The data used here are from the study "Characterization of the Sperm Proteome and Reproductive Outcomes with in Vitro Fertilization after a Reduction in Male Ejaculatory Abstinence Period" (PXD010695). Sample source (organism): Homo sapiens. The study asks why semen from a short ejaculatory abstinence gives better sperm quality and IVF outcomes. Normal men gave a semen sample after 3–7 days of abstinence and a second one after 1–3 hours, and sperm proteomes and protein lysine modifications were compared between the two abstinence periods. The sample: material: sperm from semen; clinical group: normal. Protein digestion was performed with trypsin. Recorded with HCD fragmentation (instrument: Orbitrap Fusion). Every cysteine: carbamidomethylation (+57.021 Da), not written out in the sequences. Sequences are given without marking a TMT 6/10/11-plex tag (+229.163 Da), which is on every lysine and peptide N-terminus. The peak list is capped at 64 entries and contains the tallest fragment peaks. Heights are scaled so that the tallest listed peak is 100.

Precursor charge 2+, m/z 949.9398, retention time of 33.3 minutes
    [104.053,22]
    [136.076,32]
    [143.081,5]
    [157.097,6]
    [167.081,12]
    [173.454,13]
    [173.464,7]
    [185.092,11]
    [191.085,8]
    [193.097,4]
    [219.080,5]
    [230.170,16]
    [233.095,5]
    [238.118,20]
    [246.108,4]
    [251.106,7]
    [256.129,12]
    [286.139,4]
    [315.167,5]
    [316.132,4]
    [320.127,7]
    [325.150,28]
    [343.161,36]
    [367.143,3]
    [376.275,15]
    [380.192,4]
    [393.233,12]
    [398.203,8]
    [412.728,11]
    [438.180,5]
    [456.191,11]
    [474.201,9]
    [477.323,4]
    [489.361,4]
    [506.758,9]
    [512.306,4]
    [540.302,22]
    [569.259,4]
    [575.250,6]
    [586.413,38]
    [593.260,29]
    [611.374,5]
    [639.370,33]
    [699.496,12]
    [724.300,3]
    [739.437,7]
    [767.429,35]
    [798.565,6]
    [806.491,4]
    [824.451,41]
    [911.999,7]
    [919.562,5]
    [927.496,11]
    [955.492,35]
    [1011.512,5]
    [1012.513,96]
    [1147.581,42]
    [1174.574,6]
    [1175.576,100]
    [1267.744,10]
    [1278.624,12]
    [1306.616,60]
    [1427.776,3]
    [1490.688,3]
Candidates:
#1 YFVQGMGYMPSASMT: 0.99
Formula: C82[13C]4H128N17[15N]O24S3
Calculated monoisotopic mass: 1897.8616 Da
Error: +1.8 ppm
Cleavages seen: 11 of 14
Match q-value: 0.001
Source protein: Protein NDRG1 (NDRG1, Q92597)
Species: Homo sapiens
Order not fixed by the main ion series: P10-S11, A12-S13, M14-T15
Labelled peaks: 104.053 [M immonium], 136.076 [Y immonium], 157.097 [PS-CO internal], 167.081 [PS-H2O internal], 185.092 [PS internal], 191.085 [SM-CO internal], 219.080 [SM internal], 230.170 [whole tag], 233.095 [y2-H2O], 238.118 [PSA-H2O internal], 246.108 [SAS internal], 251.106 [y2], 256.129 [PSA internal], 316.132 [MPS internal], 320.127 [y3-H2O], 343.161 [PSAS internal], 393.233 [b1], 474.201 [PSASM internal], 512.306 [a2], 540.302 [b2], 575.250 [y6-H2O], 593.260 [y6], 611.374 [a3], 639.370 [b3], 724.300 [y7], 739.437 [a4], 767.429 [b4], 824.451 [b5], 927.496 [a6], 955.492 [b6], 1012.513 [b7], 1147.581 [a8], 1175.576 [b8], 1278.624 [a9], 1306.616 [b9], 1490.688 [b11]